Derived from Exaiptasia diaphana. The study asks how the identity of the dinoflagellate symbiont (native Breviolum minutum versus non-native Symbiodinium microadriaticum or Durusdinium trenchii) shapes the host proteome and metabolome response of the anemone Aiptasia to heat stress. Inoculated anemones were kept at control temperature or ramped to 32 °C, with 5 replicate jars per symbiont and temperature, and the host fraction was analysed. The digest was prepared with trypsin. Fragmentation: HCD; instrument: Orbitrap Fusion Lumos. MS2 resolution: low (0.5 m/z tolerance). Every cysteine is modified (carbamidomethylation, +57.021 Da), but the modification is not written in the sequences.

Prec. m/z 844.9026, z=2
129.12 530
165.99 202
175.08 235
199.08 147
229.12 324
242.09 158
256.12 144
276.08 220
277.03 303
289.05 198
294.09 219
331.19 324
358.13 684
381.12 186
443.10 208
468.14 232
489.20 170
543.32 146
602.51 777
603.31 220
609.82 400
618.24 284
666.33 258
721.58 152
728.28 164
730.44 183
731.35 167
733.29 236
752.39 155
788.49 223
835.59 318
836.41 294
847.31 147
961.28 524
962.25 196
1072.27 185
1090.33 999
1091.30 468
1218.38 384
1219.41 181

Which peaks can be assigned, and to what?
175.08 [y(1)+], 229.12 [b(2)+], 289.05 [y(2)+], 358.13 [b(3)+], 489.20 [y(4)+], 609.82 [y(10)++], 618.24 [y(5)+], 666.33 [y(11)++], 728.28 [b(6)+], 733.29 [y(6)+], 788.49 [y(13)++], 835.59 [precursor-H2O++], 961.28 [y(8)+], 962.25 [y(8)+ 13C], 1090.33 [y(9)+], 1091.30 [y(9)+ 13C], 1218.38 [y(10)+], 1219.41 [y(10)+ 13C]

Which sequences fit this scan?
IDELKEDLDEAENR
Chance of being right: 99%

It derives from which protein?
Uncharacterized protein (A0A913XCH2), residues 2172 to 2185 (shared; other genes: 1).

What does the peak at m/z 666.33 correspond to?
The ion y(11)++ gives the peak at m/z 666.33; it corresponds to the last 11 residues (LKEDLDEAENR), charge 2+.

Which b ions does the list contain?
b2, b3 and b6.